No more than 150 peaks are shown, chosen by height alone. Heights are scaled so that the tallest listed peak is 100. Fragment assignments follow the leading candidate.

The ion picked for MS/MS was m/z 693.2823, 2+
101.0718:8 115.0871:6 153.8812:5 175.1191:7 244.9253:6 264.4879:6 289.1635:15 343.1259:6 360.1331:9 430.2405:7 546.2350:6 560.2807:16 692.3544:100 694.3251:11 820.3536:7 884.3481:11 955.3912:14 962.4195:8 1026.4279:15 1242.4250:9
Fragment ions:
immonium Q: 101.0718
y1: 175.1191
y2: 289.1635
b3: 360.1331
y7-CH4SO: 820.3536
y7: 884.3481
y8: 955.3912
y9: 1026.4279
Leading candidate: AC(+57.02)QAAGM(+15.99)EFDNR - 90%
Mods: carbamidomethylation on C2 and oxidation on M7; Theoretical neutral mass: 1384.5500 Da; Error: +0.0 ppm; Backbone bonds with an ion: 5 of 11; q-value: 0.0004; Protein match: Ribonuclease T (rnt, Q9HY82); Protein positions: 179-190; Precursor neutral mass: 1384.550 Da; Stretches of unproven order: A1-Q3, G6-D10

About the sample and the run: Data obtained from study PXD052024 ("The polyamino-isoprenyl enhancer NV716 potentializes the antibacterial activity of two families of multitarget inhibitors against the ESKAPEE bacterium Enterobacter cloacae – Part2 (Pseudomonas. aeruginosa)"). Source species: Pseudomonas aeruginosa BWHPSA046. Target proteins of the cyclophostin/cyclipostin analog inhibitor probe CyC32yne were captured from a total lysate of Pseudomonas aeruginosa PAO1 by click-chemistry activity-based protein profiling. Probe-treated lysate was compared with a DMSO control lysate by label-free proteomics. Sample conditions: strain: PAO1; material: total cell lysate; extract: streptavidin enrichment of desthiobiotin-clicked proteins. The digestion used trypsin. Acquisition was done on Q Exactive Plus. Where isotope peaks gave a fragment's charge, it was converted to its singly charged m/z.